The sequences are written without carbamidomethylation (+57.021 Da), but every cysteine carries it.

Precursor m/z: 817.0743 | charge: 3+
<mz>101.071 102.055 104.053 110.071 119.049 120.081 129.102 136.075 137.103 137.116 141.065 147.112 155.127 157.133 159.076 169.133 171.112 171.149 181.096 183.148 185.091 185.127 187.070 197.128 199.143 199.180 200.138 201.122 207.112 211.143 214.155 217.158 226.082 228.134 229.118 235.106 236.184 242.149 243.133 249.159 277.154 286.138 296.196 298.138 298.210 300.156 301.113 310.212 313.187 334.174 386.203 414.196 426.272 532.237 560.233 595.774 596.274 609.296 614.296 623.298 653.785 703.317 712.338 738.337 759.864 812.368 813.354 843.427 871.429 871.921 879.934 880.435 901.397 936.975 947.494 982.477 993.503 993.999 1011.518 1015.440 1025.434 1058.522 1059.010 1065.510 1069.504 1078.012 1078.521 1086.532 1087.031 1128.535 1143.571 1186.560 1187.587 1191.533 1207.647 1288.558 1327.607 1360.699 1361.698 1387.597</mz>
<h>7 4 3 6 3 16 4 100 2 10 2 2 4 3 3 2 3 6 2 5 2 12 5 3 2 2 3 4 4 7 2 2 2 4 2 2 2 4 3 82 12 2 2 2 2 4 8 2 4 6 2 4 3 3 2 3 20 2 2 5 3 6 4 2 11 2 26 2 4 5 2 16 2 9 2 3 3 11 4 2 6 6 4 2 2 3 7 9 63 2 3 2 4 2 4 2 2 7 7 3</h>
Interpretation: YIGENLQLLVDR(+10.01)PDGTYCFR(+10.01) - 0.99
Modified residues: a heavy SILAC label on R12 and a heavy SILAC label on R20
Precursor mass error: +0.0 ppm
Bonds covered: 13 of 19
Species: Homo sapiens
Fragment annotation:
imm Q 101.071
imm E 102.055
imm F 120.081
imm Y 136.075
GT-18 internal 141.065
GT internal 159.076
IG internal 171.112
y1 185.127
GE internal 187.070
NL-28 internal 200.138
LQ-28 internal 214.155
NL internal 228.134
LQ internal 242.149
a2 249.159
b2 277.154
IGE internal 300.156
GEN internal 301.113
b3 334.174
IGEN internal 414.196
b5-17 560.233
y9^2+ 596.274
y10^2+ 653.785
y11^2+ 703.317
y12^2+ 759.864
y6 813.354
y14-18^2+ 871.429
y14-17^2+ 871.921
y14^2+ 880.435
y15^2+ 936.975
y16^2+ 993.999
y8 1025.434
y17^2+ 1058.522
y18-18^2+ 1078.012
y18-17^2+ 1078.521
y18^2+ 1087.031
y19^2+ 1143.571
y9 1191.533
y10-18 1288.558

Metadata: Source organism: Homo sapiens. Recorded for this sample: strain: HEK293T; material: nuclear extract pull-down; extract: mononucleosome pull-down, in-gel digest; bait: H2AK119ub1 mononucleosome and unmodified H2A mononucleosome mixed. Protease used: trypsin. Instrument: Q Exactive (fragmentation by HCD).